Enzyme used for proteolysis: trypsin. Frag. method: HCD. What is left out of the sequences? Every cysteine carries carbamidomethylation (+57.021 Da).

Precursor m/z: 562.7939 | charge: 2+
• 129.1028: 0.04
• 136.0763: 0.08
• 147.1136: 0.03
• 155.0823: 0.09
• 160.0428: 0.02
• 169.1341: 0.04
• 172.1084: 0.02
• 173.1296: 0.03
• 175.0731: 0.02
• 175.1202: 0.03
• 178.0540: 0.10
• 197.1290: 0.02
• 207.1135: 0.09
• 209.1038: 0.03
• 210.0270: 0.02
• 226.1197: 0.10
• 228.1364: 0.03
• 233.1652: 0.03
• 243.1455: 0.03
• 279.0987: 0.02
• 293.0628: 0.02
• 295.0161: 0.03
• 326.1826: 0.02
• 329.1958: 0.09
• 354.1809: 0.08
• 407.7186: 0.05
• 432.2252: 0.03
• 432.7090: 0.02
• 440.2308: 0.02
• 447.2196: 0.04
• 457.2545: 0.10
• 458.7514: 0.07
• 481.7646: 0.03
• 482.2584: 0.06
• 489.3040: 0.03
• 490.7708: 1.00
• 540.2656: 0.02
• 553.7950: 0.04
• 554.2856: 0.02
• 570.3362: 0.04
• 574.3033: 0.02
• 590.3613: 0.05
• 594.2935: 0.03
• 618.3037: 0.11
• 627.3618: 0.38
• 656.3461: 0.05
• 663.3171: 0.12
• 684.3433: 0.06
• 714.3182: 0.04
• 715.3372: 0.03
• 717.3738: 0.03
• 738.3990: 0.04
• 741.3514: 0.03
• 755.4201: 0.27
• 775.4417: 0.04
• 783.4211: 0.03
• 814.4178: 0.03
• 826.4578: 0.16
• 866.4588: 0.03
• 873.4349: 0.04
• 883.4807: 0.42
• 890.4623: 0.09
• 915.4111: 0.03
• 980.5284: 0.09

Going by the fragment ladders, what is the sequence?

Precursor m/z 562.7939 at 2+ works out to 1123.573 Da neutral mass.

y ladder from the C-terminus, baseline water + proton = 19.018:
y1 175.1202: +156.1024 = R
y3 329.1958: +154.0756 = a gap that fits G + P (order open)
y4 457.2545: +128.0587 = Q
y5 570.3362: +113.0817 = L/I
y6 627.3618: +57.0256 = G
y7 755.4201: +128.0583 = Q
y8 826.4578: +71.0377 = A
y9 883.4807: +57.0229 = G
y10 980.5284: +97.0477 = P
Mass difference, last y ion to MH+: 144.05 = a gap that fits G + S (order open)

The steps fix {144.05}PGAQGLQ{154.0756}R, where a mass stands for residues that they leave open. Mass does not tell L from I, so L stands for either.

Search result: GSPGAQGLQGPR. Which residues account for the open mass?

Gap 144.05 -> GS (144.053)
Gap 154.0756 -> GP (154.074)
Its calculated mass is 1123.573 Da, and the precursor gives 1123.573.

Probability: 0.99
Peak identities: y1 = 175.1202; y3 = 329.1958; y4 = 457.2545; y5 = 570.3362; y6 = 627.3618; y7 = 755.4201; y8 = 826.4578; y9 = 883.4807; y10 = 980.5284; y10^2 = 490.7708; y4-NH3 = 440.2308; y7-NH3 = 738.3990; y9-NH3 = 866.4588; y10-NH3^2 = 482.2584; p-H2O^2 = 553.7950; p-NH3^2 = 554.2856; int. PG = 155.0823; int. PGA = 226.1197; int. PGAQ = 354.1809